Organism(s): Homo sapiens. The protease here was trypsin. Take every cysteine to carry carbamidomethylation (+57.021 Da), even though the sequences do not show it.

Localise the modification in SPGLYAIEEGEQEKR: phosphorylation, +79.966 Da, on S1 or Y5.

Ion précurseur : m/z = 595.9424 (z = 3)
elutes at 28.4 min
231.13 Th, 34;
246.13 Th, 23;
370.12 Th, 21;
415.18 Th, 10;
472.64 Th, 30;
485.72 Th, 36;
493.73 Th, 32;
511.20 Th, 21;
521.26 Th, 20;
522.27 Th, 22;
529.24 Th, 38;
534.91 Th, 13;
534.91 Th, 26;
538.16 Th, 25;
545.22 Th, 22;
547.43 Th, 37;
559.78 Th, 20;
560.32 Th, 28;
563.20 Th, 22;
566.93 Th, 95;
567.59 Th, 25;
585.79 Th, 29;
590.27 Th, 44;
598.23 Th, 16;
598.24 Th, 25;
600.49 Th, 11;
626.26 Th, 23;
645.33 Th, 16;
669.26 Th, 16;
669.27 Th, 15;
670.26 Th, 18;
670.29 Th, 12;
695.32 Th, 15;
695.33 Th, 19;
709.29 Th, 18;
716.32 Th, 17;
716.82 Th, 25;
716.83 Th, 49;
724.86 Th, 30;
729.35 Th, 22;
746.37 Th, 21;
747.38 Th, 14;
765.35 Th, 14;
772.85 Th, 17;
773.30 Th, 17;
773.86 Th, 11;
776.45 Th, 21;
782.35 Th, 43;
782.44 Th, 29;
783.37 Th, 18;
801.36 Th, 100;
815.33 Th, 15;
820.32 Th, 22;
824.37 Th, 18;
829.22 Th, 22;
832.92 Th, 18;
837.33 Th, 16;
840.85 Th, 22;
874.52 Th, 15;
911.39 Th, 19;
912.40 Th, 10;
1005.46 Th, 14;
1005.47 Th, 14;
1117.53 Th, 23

The peptide is SPGLY(+79.97)AIEEGEQEKR; the site is Y5. There is a fit between y11^2+ at 716.32, y12^2+ at 772.85 and y13^2+ at 801.36 and Y5, and none between y11^2+ at 716.32, y12^2+ at 772.85 and y13^2+ at 801.36 and S1.

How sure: 0.99
Labelled peaks: y13^2+ 801.36, y14^3+ 566.93, p-17^3+ 590.27, b7 782.35, y8-18^2+ 493.73, y10-18^2+ 585.79, y4 560.32, y9 1117.53, y6-17 729.35, y6 746.37, int(PGLY(+79.97)) 511.20, b8 911.39, y11^2+ 716.32, y12^2+ 772.85, b5 598.23, b6 669.27, int(PGLY(+79.97)AI) 695.32